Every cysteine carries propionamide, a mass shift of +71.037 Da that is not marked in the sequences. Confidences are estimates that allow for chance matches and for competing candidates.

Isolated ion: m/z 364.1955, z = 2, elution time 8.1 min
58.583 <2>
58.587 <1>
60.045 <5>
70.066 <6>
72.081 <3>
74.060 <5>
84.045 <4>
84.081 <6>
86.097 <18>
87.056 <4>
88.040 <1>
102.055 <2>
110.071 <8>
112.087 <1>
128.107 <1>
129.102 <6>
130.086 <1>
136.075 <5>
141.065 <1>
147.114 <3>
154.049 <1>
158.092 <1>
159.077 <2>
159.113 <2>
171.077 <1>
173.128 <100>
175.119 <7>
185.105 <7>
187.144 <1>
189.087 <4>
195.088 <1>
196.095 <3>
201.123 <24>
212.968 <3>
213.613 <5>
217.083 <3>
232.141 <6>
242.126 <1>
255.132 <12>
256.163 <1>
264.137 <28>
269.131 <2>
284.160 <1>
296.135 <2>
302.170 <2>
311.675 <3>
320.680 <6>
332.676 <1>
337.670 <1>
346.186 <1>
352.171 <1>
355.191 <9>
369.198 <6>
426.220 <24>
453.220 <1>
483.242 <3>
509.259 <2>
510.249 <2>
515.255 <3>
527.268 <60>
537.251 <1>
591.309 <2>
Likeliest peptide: SLTGHGR - secure
Elemental formula: C29H50N12O10 | Bonds covered: 6 of 6 | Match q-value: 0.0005 | Measured neutral mass: 726.376 Da | Order not shown by the fragments: none
Fragment matches: 60.045 -> a1; 74.060 -> immonium T; 86.097 -> immonium L/I; 110.071 -> immonium H; 112.087 -> immonium R-NH3; 141.065 -> internal-TG-H2O; 158.092 -> y1-NH3; 159.077 -> internal-TG; 173.128 -> a2; 175.119 -> y1; 195.088 -> internal-GH; 201.123 -> b2; 213.613 -> y4++; 232.141 -> y2; 255.132 -> y5-H2O++; 264.137 -> y5++; 284.160 -> b3-H2O; 296.135 -> internal-TGH; 302.170 -> b3; 311.675 -> y6-H2O++; 320.680 -> y6++; 352.171 -> y3-NH3; 355.191 -> prec-H2O++; 369.198 -> y3; 426.220 -> y4; 509.259 -> y5-H2O; 527.268 -> y5

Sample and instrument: Sampled organism(s): Bos taurus. Kidney cortex and medulla powder was lysed, separated by SDS-PAGE, and each lane cut into 10 slices for in-gel trypsin digestion. Peptides were run on EASY-nLC 1200 C18 nanoLC with a Q Exactive HF Orbitrap; slice data merged per animal. The sample: strain: German Holstein; material: kidney cortex and medulla; medium: total mixed ration, 15% crude protein. Protease used: trypsin. Note that the instrument was Q Exactive HF.